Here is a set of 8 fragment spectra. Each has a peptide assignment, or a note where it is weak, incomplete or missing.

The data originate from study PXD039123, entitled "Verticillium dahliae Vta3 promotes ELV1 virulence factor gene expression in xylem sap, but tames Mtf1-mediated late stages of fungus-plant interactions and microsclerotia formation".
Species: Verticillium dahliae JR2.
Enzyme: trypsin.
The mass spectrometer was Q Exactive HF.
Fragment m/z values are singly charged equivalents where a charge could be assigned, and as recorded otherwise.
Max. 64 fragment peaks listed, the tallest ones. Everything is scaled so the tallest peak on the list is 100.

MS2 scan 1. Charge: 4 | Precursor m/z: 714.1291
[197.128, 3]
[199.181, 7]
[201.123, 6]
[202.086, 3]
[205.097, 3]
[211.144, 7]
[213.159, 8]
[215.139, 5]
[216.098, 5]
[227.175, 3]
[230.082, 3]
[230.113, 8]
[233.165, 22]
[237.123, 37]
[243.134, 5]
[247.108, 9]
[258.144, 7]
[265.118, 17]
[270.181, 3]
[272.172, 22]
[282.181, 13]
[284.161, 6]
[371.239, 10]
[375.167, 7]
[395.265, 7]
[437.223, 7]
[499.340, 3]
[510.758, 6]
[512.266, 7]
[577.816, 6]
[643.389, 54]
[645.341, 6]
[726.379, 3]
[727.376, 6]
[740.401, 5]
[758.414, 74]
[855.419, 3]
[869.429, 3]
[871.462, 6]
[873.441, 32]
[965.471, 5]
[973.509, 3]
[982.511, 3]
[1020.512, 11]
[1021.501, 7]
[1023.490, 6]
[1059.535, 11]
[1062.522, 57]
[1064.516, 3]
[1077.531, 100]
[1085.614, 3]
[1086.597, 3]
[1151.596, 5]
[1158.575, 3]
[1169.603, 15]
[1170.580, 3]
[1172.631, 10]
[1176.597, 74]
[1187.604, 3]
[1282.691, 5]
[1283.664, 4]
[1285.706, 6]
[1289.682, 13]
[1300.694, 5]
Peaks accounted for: y2 (272.172), y3 (371.239), y4 (499.340), y6 (643.389), y7 (758.414), y8 (873.441), y8++ (437.223), y9 (1020.512), y9++ (510.758), y10 (1077.531), y11 (1176.597), y12 (1289.682), y12++ (645.341), b2 (265.118), y7-H2O (740.401), y8-H2O (855.419), y10-H2O (1059.535), y11-H2O (1158.575), b2-H2O (247.108), b3-H2O (375.167), b19-NH3++ (982.511), a2 (237.123), internal VP (197.128), internal LI-CO (199.181), internal IS (201.123), internal FG (205.097), internal IV (213.159), internal TL (215.139), internal QS (216.098), internal LI (227.175), internal TQ (230.113), internal GIS (258.144), internal IVG (270.181)
Proposed sequence: YTQSGGVRPFGISTLIVGFDN[+0.9840]GSKVPR - probable
Explained intensity: 70%; Cleavages seen: 11 of 26

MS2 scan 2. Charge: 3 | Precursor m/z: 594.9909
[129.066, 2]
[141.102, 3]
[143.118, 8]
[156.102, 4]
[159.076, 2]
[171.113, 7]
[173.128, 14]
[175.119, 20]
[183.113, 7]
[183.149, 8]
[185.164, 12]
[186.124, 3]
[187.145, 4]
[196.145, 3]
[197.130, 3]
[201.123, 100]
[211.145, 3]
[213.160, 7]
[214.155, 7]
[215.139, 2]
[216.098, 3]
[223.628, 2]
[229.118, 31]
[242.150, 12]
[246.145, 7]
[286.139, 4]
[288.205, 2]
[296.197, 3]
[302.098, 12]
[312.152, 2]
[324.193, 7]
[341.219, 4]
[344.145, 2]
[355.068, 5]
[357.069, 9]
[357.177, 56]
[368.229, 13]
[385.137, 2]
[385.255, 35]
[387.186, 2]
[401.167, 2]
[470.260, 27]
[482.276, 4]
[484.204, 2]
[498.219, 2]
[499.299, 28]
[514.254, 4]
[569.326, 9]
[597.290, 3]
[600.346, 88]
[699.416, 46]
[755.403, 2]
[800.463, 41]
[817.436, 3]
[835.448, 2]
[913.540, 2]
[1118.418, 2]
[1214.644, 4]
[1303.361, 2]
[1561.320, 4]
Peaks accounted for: y1 (175.119), y2 (288.205), y3 (385.255), y4 (499.299), y5 (600.346), y6 (699.416), y7 (800.463), y8 (913.540), y11 (1214.644), b2 (229.118), b3 (357.177), b4 (470.260), b5 (569.326), b7 (755.403), y3-NH3 (368.229), y4-NH3 (482.276), a2 (201.123), internal VA-CO (143.118), internal VA (171.113), internal PI-CO (183.149), internal LV-CO (185.164), internal LT-CO (187.145), internal LT-H2O (197.130), internal PI (211.145), internal LV (213.160), internal IQ-CO (214.155), internal LT (215.139), internal TN (216.098), internal IQ (242.150), internal VAD (286.139), internal ADD (302.098), internal QLV (341.219), internal DDL (344.145), internal VADD (401.167)
Proposed sequence: DIQLVADDLTVTNPIR - confident
Explained intensity: 86%; Cleavages seen: 13 of 15

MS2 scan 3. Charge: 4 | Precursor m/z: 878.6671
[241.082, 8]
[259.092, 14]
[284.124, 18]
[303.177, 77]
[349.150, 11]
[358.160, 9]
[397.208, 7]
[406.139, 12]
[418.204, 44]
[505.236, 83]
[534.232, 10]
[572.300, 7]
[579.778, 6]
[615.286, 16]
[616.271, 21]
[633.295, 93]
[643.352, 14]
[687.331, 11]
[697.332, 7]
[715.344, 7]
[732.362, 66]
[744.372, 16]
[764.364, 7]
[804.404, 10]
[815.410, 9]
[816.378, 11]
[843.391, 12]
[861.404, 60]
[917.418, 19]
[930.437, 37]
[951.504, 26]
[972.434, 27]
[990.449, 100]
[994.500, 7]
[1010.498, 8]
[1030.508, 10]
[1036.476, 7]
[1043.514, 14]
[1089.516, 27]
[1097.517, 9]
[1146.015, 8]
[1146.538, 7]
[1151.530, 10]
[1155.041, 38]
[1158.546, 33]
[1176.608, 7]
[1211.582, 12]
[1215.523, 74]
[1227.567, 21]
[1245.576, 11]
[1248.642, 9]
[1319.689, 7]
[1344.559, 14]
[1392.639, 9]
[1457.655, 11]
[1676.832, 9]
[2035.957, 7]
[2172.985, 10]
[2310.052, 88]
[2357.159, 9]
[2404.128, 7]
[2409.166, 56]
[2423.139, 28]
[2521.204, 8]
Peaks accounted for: y3 (303.177), y4 (418.204), y5 (505.236), y6 (633.295), y7 (732.362), y8 (861.404), y9 (990.449), y10 (1089.516), b4 (406.139), b5 (534.232), b7 (744.372), b8 (815.410), b9 (930.437), b10 (1043.514), b11 (1158.546), b11++ (579.778), b12 (1245.576), b13 (1392.639), b19 (2035.957), b21++ (1097.517), b22++ (1155.041), b23++ (1211.582), b24 (2521.204), y6-H2O (615.286), y6-NH3 (616.271), y7-NH3 (715.344), y8-H2O (843.391), y9-H2O (972.434), b12-H2O (1227.567), b22-H2O++ (1146.015), b23-H2O (2404.128), internal EE-H2O (241.082), internal EE (259.092), internal VEE (358.160), internal PIAD (397.208)
Proposed sequence: STGC[+57.0215]KPIADIDSFTEDKLGSADLVEEVQSN[+0.9840]GAR via the M+1 peak - probable
Explained intensity: 65%; Cleavages seen: 20 of 32

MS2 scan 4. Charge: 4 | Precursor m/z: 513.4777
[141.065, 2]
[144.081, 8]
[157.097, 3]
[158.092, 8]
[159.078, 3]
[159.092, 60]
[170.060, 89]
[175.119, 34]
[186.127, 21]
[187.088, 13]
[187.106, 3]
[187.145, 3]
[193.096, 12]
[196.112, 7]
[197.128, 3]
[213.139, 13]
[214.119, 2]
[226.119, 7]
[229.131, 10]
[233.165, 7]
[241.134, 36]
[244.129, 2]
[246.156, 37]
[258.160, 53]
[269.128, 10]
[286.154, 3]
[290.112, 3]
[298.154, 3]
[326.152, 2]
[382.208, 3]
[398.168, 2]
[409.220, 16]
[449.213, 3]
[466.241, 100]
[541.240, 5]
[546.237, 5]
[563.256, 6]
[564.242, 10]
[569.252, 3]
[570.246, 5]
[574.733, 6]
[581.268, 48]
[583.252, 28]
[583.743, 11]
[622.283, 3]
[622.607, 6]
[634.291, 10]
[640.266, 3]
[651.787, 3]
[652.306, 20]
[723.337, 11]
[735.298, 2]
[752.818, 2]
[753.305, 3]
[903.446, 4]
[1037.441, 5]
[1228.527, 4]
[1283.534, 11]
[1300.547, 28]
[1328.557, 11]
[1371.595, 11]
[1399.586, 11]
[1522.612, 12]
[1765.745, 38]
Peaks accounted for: y1 (175.119), y2 (246.156), y3 (409.220), y4 (466.241), y5 (581.268), y6 (652.306), y7 (723.337), y14 (1522.612), y17 (1765.745), b2 (286.154), b9 (1037.441), b12 (1328.557), b13 (1399.586), y1-NH3 (158.092), y2-NH3 (229.131), y4-NH3 (449.213), y5-H2O (563.256), y5-NH3 (564.242), y6-H2O (634.291), y14-H2O++ (752.818), y14-NH3++ (753.305), a2 (258.160), a13 (1371.595), internal VG (157.097), internal SV (187.106), internal VN (214.119), internal VGS-H2O (226.119), internal VGS (244.129), immonium W (159.092)
Proposed sequence: WVGSVNELNAGYAADGYAR and a calcium ion in place of two protons (+37.947 Da), position not fixed by the fragments - probable

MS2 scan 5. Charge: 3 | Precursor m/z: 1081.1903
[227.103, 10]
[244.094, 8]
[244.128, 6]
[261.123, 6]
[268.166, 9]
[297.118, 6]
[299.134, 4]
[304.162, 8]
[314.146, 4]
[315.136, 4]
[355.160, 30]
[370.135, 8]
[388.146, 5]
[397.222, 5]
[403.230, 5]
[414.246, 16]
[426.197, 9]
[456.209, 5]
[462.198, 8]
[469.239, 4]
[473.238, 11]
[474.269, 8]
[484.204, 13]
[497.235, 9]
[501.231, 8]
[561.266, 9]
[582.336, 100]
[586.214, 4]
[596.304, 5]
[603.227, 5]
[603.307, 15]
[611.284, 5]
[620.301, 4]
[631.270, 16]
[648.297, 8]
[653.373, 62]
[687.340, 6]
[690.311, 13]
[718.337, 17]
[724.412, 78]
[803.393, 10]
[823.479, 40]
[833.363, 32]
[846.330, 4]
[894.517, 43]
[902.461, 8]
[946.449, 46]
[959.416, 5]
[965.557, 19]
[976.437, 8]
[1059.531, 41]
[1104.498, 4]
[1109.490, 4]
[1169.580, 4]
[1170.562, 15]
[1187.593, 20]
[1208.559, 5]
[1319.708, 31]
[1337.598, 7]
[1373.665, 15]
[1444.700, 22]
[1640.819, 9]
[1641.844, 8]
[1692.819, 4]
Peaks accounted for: y4 (414.246), y6 (582.336), y7 (653.373), y8 (724.412), y9 (823.479), y10 (894.517), y11 (965.557), y14 (1319.708), y17 (1692.819), b2 (244.094), b4 (388.146), b5 (501.231), b6 (648.297), b10 (1109.490), b11 (1208.559), b12 (1337.598), y4-NH3 (397.222), b4-H2O (370.135), a5 (473.238), a6 (620.301), internal EP (227.103), internal PSN (299.134), internal PEQ (355.160), internal PEQA (426.197), internal PSNY (462.198), internal EPEQ (484.204), internal PEQAA (497.235), internal PSNYV (561.266), internal PEQAAV (596.304), internal PSNYVE (690.311)
Proposed sequence: [+57.0215]-GESGLFPSNYVELVEDEPEQAAVAAPAPAAR - possible or GE[+57.0215]SGLFPSNYVELVEDEPEQAAVAAPAPAAR - unlikely

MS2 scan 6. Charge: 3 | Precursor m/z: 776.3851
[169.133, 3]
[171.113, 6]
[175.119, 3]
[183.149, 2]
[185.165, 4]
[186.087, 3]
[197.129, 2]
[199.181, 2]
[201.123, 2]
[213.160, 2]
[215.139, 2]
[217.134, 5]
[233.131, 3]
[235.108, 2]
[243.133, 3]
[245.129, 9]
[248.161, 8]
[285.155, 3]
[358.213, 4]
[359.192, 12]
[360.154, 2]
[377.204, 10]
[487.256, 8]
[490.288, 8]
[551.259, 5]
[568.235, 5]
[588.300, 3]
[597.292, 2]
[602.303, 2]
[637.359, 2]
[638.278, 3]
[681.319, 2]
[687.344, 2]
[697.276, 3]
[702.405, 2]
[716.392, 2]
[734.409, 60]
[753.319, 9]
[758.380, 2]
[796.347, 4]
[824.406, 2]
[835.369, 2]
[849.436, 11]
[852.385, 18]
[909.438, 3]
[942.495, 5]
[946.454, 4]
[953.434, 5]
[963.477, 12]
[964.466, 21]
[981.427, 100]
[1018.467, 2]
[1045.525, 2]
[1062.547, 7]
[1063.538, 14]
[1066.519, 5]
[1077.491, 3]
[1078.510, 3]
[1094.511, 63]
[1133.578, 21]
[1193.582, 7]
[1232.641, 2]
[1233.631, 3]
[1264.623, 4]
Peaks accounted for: y2 (248.161), y3 (377.204), y4 (490.288), y5 (637.359), y6 (734.409), y7 (849.436), y8 (963.477), y9 (1062.547), y10 (1133.578), y11 (1232.641), b2 (186.087), b3 (285.155), b5 (551.259), b7 (753.319), b8 (852.385), b9 (981.427), b10 (1094.511), b11 (1193.582), b11++ (597.292), b12 (1264.623), y3-H2O (359.192), y6-H2O (716.392), y8-NH3 (946.454), y9-NH3 (1045.525), b10-NH3 (1077.491), a9 (953.434), a10 (1066.519), internal AV (171.113), internal IV-CO (185.165), internal IV (213.160), internal EI-CO (215.139), internal PF-CO (217.134), internal EI (243.133), internal PF (245.129), internal PFI (358.213), internal DPF (360.154), internal PFIE (487.256), internal PFIET (588.300)
Proposed sequence: NAVEHSDVEIVAVNDPFIETK via the M+1 peak - possible or NAVEHSDVEIVAVN[+0.9840]DPFIETK - possible

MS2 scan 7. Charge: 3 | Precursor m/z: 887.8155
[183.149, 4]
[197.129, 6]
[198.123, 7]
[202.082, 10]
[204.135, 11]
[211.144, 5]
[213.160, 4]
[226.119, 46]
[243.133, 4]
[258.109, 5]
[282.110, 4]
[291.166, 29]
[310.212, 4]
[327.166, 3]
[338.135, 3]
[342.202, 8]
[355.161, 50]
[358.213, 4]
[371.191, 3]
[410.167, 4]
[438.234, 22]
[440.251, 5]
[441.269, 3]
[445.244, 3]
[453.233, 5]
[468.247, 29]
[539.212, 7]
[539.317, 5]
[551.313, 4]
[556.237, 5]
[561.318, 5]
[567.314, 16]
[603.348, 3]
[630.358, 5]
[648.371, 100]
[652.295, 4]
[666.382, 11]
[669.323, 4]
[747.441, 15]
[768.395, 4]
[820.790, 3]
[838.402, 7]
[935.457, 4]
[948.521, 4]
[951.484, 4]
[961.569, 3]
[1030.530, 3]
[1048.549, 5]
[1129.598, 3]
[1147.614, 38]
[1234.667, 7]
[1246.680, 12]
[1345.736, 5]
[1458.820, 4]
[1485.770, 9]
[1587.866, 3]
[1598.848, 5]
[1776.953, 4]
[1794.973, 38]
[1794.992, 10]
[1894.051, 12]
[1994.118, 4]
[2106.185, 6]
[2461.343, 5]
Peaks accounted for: none
Proposed sequence: none found

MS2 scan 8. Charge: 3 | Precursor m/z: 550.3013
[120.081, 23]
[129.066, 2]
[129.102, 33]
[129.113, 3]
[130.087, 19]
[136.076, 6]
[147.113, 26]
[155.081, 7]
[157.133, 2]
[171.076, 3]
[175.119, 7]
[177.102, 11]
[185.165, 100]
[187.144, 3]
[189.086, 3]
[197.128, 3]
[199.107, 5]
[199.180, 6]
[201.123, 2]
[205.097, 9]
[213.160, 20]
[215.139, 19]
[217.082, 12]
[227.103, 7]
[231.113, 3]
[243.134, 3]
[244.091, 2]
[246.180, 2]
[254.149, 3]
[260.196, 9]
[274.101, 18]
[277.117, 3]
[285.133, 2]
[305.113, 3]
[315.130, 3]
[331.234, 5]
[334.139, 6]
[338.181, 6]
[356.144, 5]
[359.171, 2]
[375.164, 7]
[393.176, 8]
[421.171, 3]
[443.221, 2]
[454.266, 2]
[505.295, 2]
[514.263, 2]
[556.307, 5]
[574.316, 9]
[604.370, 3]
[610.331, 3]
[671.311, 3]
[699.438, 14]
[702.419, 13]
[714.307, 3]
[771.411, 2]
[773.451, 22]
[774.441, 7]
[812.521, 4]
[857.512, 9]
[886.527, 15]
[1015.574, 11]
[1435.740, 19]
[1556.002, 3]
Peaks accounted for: y1 (147.113), y2 (260.196), y3 (331.234), y5 (574.316), y6 (702.419), y7 (773.451), y8 (886.527), y9 (1015.574), y11++ (610.331), y13 (1435.740), b2 (213.160), y1-H2O (129.102), y1-NH3 (130.087), y5-H2O (556.307), a2 (185.165), internal GF-CO (177.102), internal IT-CO (187.144), internal TD-CO (189.086), internal IT-H2O (197.128), internal GF (205.097), internal IT (215.139), internal TD (217.082), internal EI (243.134), internal NE (244.091), internal TDG (274.101), internal FE (277.117), internal NEA (315.130), internal GFE (334.139), internal TDGF (421.171), internal AKNE (443.221), immonium F (120.081)
Proposed sequence: VITDGFEIAKNEALK via the M+1 peak - probable
Explained intensity: 75%; Cleavages seen: 10 of 14